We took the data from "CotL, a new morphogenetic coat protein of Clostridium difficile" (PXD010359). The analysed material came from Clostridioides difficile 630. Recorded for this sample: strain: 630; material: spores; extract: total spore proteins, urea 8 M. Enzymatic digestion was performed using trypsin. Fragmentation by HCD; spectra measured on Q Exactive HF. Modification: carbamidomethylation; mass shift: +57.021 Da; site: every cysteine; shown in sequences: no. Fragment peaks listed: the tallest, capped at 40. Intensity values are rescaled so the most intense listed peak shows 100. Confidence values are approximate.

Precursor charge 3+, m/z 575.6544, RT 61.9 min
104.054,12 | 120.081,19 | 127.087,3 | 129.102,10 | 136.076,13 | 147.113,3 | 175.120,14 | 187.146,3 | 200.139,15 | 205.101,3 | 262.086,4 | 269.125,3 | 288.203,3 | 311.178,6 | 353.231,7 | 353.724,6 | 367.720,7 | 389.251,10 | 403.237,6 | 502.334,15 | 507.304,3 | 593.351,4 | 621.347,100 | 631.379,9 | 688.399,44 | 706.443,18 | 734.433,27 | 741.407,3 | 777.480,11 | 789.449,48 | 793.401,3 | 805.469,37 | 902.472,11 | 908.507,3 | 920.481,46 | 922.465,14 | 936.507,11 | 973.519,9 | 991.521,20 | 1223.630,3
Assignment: RPVPGNIAMTGEITLR
Probability: 99%
Other candidates: none
Modifications: none
Elemental formula: C74H129N23O22S
Theoretical neutral mass: 1723.9403 Da
Error: +0.6 ppm
Share of listed intensity explained: 78%
Backbone bonds with an ion: 12 of 15
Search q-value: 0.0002
Order not shown by the fragments: R1-V3, P4-G5
Peak labels: Imm-M 104.054 | y_1 175.120 | int PGN 269.125 | y_2 288.203 | b_6^2 311.178 | b_3 353.231 | b_7^2 367.720 | y_3 389.251 | b_8^2 403.237 | y_4 502.334 | b_5 507.304 | a_6 593.351 | b_6 621.347 | y_5 631.379 | y_6 688.399 | b_7 734.433 | y_7 789.449 | b_8 805.469 | y_8-18 902.472 | y_8 920.481 | b_9 936.507 | y_9-18 973.519 | y_9 991.521 | b_12 1223.630